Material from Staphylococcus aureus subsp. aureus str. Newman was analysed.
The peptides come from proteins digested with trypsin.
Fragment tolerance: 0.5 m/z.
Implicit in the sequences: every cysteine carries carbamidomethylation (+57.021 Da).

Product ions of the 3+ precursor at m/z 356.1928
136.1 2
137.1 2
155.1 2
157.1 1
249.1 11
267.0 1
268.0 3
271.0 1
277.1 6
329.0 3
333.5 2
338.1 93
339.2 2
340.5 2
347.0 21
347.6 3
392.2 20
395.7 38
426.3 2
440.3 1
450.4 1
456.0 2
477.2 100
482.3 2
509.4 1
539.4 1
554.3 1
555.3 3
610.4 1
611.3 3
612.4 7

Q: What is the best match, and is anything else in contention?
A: IYDPQR[Label:13C(6)15N(4)]EK[Label:13C(6)15N(2)]
Probability correct: 99%
Lower-ranked matches: nothing close

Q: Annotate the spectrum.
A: 338.1: y5^2+ | 395.7: y6^2+ +D | 477.2: y7^2+ +Y | 277.1: b2 +IY | 137.1: y1-18 | 249.1: a2 | 392.2: b3 or b6^2+

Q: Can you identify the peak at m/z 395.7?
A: At m/z 395.7 the ion is y6^2+, which denotes the last 6 residues (DPQREK), charge 2+.

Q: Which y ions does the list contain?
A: y5, y6 and y7.

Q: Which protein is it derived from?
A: DAHP synthetase-chorismate mutase (NWMN_1630, A0A0H3K927), residues 44 to 51.

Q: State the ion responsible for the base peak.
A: The m/z 477.2 peak is y7^2+, meaning the last 7 residues (YDPQREK), charge 2+.